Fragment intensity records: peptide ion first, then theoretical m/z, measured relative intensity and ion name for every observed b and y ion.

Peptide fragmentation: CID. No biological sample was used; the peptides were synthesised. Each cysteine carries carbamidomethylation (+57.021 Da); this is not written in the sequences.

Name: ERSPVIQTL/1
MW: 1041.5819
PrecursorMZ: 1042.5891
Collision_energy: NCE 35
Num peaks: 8
373.183 5 b3
569.304 4 b5
670.413 7 y6
682.388 4 b6
757.445 5 y7
810.447 9 b7
911.495 25 b8
913.547 100 y8

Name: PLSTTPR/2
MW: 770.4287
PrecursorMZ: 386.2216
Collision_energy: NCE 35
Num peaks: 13
175.119 17 y1
211.144 27 b2
272.172 33 y2
281.153 1 y5^2
298.176 20 b3
337.695 4 y6^2
373.219 10 y3
399.224 3 b4
474.267 7 y4
500.271 79 b5
561.299 100 y5
597.324 9 b6
674.383 21 y6

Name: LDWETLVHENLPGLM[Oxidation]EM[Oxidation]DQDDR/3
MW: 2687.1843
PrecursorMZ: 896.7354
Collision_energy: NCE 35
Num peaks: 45
290.146 3 y2
405.173 2 y3
415.198 2 b3
533.231 2 y4
536.190 3 y8^2
544.240 3 b4
619.296 5 b10^2
621.242 1 y10^2
645.288 1 b5
648.258 3 y5
669.769 100 y11^2
675.838 8 b11^2
724.364 1 b12^2
726.311 26 y12^2
752.875 4 b13^2
758.372 2 b6
783.332 3 y13^2
795.294 5 y6
809.417 4 b14^2
847.853 3 y14^2
857.440 4 b7
882.935 4 b15^2
916.383 6 y15^2
924.336 6 y7
947.456 4 b16^2
965.917 5 y16^2
994.499 3 b8
1020.974 2 b17^2
1022.459 4 y17^2
1071.372 10 y8
1072.983 4 y18^2
1078.487 2 b18^2
1123.542 2 b9
1137.504 5 y19^2
1142.517 1 b19^2
1200.030 2 b20^2
1230.544 5 y20^2
1237.585 6 b10
1241.477 6 y10
1257.544 3 b21^2
1288.057 2 y21^2
1338.530 14 y11
1350.669 44 b11
1451.614 2 y12
1617.827 1 b14

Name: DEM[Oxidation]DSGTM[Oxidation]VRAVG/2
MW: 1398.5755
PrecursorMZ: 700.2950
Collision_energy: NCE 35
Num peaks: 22
392.112 2 b3
402.246 13 y4
501.314 9 y5
507.139 4 b4
577.726 4 b10^2
578.260 8 y11^2
594.171 5 b5
613.245 49 b11^2
642.782 1 y12^2
648.350 34 y6
651.193 2 b6
662.779 100 b12^2
749.397 3 y7
752.240 2 b7
806.419 8 y8
893.451 6 y9
899.276 5 b8
998.344 8 b9
1008.478 5 y10
1154.445 5 b10
1155.513 3 y11
1225.482 4 b11

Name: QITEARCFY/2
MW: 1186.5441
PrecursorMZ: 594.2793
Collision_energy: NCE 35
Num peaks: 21
182.081 24 y1
242.150 15 b2
329.150 13 y2
343.198 4 b3
350.193 2 b6^2
423.184 7 y6^2
430.208 7 b7^2
472.240 7 b4
473.708 51 y7^2
489.180 55 y3
503.742 100 b8^2
530.250 5 y8^2
543.277 9 b5
645.281 36 y4
699.378 7 b6
716.318 60 y5
845.361 24 y6
859.409 9 b7
946.409 62 y7
1006.477 9 b8
1059.493 4 y8

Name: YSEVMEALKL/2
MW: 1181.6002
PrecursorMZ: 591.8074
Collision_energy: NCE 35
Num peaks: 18
251.103 14 b2
260.197 33 y2
373.281 7 y3
380.145 10 b3
444.318 12 y4
466.760 2 y8^2
479.214 22 b4
526.260 37 b9^2
573.361 42 y5
610.254 12 b5
704.401 32 y6
739.297 30 b6
803.470 21 y7
810.334 15 b7
923.418 100 b8
932.512 33 y8
1019.544 6 y9
1051.513 26 b9